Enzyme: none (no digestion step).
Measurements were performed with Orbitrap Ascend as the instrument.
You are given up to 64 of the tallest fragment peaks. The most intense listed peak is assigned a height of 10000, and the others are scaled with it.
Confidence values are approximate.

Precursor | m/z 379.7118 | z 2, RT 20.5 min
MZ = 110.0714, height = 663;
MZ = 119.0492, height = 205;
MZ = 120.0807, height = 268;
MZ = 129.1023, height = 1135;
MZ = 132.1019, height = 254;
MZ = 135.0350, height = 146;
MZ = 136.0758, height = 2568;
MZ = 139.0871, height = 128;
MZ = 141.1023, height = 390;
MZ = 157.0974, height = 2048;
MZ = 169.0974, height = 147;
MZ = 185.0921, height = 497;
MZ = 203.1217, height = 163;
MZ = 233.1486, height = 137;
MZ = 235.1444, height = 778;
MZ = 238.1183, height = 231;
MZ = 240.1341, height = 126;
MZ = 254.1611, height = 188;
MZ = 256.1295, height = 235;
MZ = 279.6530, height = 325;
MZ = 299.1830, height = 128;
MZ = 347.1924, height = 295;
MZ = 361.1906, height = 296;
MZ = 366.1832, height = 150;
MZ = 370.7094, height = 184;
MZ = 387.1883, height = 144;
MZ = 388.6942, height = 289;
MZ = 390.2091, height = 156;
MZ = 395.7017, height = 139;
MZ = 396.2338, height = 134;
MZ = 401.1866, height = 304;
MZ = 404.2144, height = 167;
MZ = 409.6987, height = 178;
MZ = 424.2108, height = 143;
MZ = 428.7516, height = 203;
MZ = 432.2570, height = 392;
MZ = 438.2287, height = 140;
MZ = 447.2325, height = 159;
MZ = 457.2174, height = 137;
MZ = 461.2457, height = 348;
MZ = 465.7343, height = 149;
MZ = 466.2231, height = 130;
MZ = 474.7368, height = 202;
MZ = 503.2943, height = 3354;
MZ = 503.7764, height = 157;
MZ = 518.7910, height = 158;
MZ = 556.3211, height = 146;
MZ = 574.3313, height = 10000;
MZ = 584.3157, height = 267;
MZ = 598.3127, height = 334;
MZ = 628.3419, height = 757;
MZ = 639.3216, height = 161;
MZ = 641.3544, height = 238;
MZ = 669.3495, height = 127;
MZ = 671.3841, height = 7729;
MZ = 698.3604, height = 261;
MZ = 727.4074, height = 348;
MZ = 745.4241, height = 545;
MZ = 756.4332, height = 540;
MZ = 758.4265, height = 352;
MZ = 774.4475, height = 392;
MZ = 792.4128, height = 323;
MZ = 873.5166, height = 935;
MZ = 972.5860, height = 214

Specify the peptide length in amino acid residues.
8 residues.

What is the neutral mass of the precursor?
With 1.00728 as the proton mass, (m/z − 1.00728) × 2 = 757.409 Da.

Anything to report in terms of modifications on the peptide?
Modifications to report: none.

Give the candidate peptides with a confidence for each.
SPAARTGV, 85%

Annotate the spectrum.
432.2570 y4; 503.2943 y5; 574.3313 y6; 671.3841 y7; 185.0921 b2; 256.1295 b3; 584.3157 b6; 556.3211 y6-H2O; 238.1183 b3-H2O; 157.0974 a2; 370.7094 precursor-H2O++; 141.1023 PA-CO internal; 169.0974 PA internal; 240.1341 PAA internal; 299.1830 AAR internal; 396.2338 PAAR internal

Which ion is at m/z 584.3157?
m/z 584.3157 is assigned as b6, that is, the first 6 residues (SPAART), charge 1+.